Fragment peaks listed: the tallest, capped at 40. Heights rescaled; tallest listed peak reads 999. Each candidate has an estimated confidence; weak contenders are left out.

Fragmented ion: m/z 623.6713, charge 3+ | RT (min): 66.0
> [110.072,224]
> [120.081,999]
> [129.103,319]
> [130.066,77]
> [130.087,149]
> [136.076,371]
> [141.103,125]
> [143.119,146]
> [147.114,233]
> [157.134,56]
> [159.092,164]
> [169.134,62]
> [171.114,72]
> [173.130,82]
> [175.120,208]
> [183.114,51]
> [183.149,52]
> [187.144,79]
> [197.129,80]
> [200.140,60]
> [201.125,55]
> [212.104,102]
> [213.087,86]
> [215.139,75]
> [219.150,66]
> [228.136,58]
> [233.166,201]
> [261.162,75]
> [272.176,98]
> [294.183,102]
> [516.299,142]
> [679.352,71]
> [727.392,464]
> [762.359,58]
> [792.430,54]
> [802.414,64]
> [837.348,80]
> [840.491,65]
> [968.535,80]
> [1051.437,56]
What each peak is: y1 (175.120) | y2 (272.176) | y4 (516.299) | y6 (727.392) | y8 (968.535) | b7 (802.414) | a2 (219.150) | imm F (120.081)
Top hit: VFQEIQGVQLPNPFPR (confidence 90%)
Elemental formula: C87H133N23O23; Precursor mass error: -1.3 ppm; Explained intensity: 37%; Bond coverage: 6 of 15; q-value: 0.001

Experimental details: The protein sample was treated with trypsin for digestion. Fragmentation by HCD.